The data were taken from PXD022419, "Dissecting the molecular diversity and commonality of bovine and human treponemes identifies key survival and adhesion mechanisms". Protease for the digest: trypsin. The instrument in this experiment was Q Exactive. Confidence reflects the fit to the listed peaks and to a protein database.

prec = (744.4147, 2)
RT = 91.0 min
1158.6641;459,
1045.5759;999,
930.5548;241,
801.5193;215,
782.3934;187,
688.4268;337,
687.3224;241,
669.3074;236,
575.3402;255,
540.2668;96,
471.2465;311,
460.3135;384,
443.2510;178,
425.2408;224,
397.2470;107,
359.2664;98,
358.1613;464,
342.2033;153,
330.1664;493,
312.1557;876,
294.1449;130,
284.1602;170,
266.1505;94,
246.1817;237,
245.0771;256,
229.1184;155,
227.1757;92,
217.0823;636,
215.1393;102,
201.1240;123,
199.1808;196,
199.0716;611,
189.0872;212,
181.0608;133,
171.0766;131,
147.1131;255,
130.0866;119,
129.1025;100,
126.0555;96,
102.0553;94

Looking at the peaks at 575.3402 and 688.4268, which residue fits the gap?
Peak-to-peak difference 113.0866; matches leucine or isoleucine (L/I), residue mass 113.0841.

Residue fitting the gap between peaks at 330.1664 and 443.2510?
Delta = 113.0846; match: leucine or isoleucine (L/I) (residue mass 113.0841).

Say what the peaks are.
y_1+	147.1131
y_2+	246.1817
y_3+	359.2664
y_4+	460.3135
y_5+	575.3402
y_6+	688.4268
y_8+	930.5548
y_9+	1045.5759
y_10+	1158.6641
b_2+	217.0823
b_3+	330.1664
b_4+	443.2510
b_6+	687.3224
y_1-H2O+	129.1025
y_1-NH3+	130.0866
b_2-H2O+	199.0716
b_3-H2O+	312.1557
b_4-H2O+	425.2408
b_5-H2O+	540.2668
b_6-H2O+	669.3074
b_7-H2O+	782.3934
a_1+	102.0553
a_2+	189.0872
int II-CO	199.1808
int SI	201.1240
int TL	215.1393
int II	227.1757
int ID	229.1184
int DE	245.0771
int IID	342.2033
int IDE	358.1613
int IIDE	471.2465

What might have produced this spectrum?
1. ESIIDELLDTLVK (0.99)

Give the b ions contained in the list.
b2, b3, b4 and b6.